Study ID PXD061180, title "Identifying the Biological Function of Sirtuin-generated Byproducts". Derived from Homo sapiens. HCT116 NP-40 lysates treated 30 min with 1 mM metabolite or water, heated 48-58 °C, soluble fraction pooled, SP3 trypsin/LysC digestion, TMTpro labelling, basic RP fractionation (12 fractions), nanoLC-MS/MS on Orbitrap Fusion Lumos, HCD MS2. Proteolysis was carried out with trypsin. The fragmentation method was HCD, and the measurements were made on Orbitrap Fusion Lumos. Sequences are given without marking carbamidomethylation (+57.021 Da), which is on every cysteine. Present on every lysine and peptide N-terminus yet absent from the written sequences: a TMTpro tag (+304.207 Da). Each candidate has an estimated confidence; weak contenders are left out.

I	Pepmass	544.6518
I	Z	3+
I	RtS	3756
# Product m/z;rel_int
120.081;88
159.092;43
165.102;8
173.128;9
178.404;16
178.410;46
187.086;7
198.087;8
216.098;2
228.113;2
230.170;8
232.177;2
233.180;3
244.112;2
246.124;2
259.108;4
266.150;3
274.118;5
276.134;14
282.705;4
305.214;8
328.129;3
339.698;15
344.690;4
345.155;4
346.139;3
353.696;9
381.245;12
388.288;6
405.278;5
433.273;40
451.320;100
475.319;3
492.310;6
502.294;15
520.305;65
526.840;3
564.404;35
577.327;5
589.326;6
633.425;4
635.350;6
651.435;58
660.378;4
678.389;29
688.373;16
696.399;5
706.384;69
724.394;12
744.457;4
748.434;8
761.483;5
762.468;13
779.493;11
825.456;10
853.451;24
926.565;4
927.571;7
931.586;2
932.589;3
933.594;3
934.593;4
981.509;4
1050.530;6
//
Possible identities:
1. QSWFQSLK, probability 99%
Molecular formula: C64[13C]14H120N14[15N]4O19; Calculated mass: 1630.9328 Da; Intensity explained: 75%; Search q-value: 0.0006; Measured neutral mass: 1630.934 Da
Marked peaks:
120.081 imm F
159.092 imm W
198.087 internal QS-H2O
216.098 internal QS
246.124 internal SW-CO
274.118 internal SW
276.134 internal FQ
282.705 y2^2+
305.214 tag ion
381.245 y4-H2O^2+
405.278 a1
433.273 b1
451.320 y1
492.310 a2
502.294 b2-H2O
520.305 b2
564.404 y2
633.425 y3-H2O
651.435 y3
678.389 a3
688.373 b3-H2O
706.384 b3
761.483 y4-H2O
762.468 y4-NH3
779.493 y4
825.456 a4
853.451 b4
926.565 y5
981.509 b5
1050.530 b6-H2O